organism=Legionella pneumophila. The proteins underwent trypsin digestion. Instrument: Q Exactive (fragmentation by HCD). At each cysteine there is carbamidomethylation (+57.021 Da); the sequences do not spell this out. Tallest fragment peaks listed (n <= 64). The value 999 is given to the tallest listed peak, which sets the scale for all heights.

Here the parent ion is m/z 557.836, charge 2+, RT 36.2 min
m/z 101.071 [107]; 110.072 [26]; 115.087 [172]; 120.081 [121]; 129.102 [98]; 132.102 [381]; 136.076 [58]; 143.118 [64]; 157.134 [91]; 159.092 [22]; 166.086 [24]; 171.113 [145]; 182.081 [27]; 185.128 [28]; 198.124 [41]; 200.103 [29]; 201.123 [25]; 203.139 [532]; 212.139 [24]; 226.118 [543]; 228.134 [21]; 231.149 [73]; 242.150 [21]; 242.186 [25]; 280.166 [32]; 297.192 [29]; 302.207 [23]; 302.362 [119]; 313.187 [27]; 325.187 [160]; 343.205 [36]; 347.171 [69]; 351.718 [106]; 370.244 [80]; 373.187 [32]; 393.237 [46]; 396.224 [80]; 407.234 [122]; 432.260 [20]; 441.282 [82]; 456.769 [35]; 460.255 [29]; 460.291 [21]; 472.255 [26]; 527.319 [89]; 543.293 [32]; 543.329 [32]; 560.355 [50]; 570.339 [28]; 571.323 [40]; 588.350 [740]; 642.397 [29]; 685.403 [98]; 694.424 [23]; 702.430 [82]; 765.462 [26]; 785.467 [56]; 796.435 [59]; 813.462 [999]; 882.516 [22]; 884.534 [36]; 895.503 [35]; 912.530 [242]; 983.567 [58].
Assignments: 813.462 (b7) | 588.350 (b5) | 226.118 (internal-PQ) | 203.139 (y2) | 132.102 (y1) | 912.530 (b8) | 325.187 (internal-PQV) | 171.113 (internal-VA) | 407.234 (b7^2) | 120.081 (F immonium) | 101.071 (Q immonium) | 685.403 (b6) | 527.319 (y5) | 441.282 (b4) | 370.244 (b3) | 396.224 (internal-PQVA) | 347.171 (internal-QAF) | 143.118 (internal-VA-CO) | 796.435 (b7-NH3) | 983.567 (b9) | 785.467 (a7) | 560.355 (a5) | 198.124 (internal-PQ-CO) | 571.323 (b5-NH3) | 884.534 (a8) | 343.205 (b6^2) | 456.769 (b8^2) | 895.503 (b8-NH3) | 373.187 (internal-FPQ) | 460.255 (internal-LQAF) | 200.103 (internal-QA) | 570.339 (b5-H2O) | 185.128 (y2-H2O) | 313.187 (internal-LQA) | 472.255 (internal-FPQV) | 242.186 (b2) | 302.207 (y3) | 228.134 (internal-QV) | 242.150 (internal-LQ)
Interpretation: KLQAFPQVAL (confidence 99%)
PTMs: none
Elemental formula: C53H87N13O13
Calculated monoisotopic mass: 1113.6546 Da
Bond coverage: 8 of 9
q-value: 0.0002
Termini: one end was not made by the enzyme
Residues whose order the peaks leave open: K1-L2